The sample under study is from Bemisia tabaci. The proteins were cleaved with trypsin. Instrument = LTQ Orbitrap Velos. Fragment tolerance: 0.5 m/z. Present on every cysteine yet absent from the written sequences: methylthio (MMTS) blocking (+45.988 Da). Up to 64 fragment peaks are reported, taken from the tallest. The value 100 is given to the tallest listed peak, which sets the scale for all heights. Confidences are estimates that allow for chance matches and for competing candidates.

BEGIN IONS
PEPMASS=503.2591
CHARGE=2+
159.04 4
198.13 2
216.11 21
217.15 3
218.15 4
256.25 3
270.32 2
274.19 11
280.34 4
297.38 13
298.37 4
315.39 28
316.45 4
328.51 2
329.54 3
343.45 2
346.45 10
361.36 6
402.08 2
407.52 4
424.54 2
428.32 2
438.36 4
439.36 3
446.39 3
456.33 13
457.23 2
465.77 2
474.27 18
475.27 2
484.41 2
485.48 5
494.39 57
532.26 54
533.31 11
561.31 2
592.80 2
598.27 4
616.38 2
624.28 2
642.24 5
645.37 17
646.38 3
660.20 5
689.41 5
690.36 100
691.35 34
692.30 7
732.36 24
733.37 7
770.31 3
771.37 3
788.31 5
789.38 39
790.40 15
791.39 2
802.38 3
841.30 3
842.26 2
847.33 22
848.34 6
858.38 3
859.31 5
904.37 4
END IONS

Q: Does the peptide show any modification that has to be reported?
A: No modification to report.

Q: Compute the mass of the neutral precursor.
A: The m/z less the proton mass (1.00728), all multiplied by 2, is 1004.504 Da.

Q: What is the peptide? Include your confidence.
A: TGDSLWQAK - fairly confident

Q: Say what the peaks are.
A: 218.15 (y2), 274.19 (b3), 346.45 (y3), 456.33 (b5-H2O), 457.23 (b5-H2O iso1), 474.27 (b5), 475.27 (b5 iso1), 494.39 (precursor-H2O^2+), 532.26 (y4), 533.31 (y4 iso1), 642.24 (b6-H2O), 645.37 (y5), 646.38 (y5 iso1), 660.20 (b6), 732.36 (y6), 733.37 (y6 iso1), 770.31 (b7-H2O), 788.31 (b7), 841.30 (b8-H2O), 847.33 (y7), 848.34 (y7 iso1), 859.31 (b8), 904.37 (y8)

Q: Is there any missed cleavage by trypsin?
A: Zero.